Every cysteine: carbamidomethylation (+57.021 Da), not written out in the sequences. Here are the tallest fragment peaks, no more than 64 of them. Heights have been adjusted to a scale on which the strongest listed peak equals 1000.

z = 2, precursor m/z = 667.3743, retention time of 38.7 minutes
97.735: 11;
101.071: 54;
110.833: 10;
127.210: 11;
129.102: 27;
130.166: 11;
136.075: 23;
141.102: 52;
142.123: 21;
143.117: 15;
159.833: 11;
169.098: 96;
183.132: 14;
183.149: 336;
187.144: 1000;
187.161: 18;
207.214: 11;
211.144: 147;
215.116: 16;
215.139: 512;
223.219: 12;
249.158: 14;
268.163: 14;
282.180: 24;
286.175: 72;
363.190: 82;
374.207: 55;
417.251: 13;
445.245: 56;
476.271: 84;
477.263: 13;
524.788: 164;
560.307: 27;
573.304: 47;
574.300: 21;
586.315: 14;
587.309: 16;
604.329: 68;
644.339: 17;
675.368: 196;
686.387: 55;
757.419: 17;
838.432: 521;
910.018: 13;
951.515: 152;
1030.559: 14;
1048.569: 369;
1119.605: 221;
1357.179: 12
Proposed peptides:
* TIAPIYAQLSEK	confident, 99%
Calculated mass: 1332.7289 Da
Error: +3.8 ppm
Explained intensity: 94%
Bond coverage: 8 of 11
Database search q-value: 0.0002
Observed mass: 1332.734 Da
Order not fixed by the main ion series: T1-I2, S10-K12
Marked peaks: y3 (363.190), y4 (476.271), y5 (604.329), y6 (675.368), y7 (838.432), y8 (951.515), y9 (1048.569), y9++ (524.788), y10 (1119.605), y10++ (560.307), b2 (215.139), b3 (286.175), y1-H2O (129.102), y5-H2O (586.315), y5-NH3 (587.309), y9-H2O (1030.559), b3-H2O (268.163), a2 (187.144), int(AP-CO) (141.102), int(AP) (169.098), int(PI-CO) (183.149), int(PI) (211.144), int(IAP) (282.180), int(PIY) (374.207), int(APIY) (445.245), int(PIYAQ) (573.304), int(PIYAQL) (686.387), imm(Q) (101.071), imm(Y) (136.075)

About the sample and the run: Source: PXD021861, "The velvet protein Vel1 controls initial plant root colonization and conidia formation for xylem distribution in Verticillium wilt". The sample was taken from Verticillium dahliae JR2. Experimental condition: strain: JR2; material: vegetative mycelium; medium: potato dextrose medium; time: 72 h growth; extract: GFP-Trap affinity pull-down eluate. The protease used was trypsin. Recorded with HCD fragmentation (instrument: Q Exactive HF).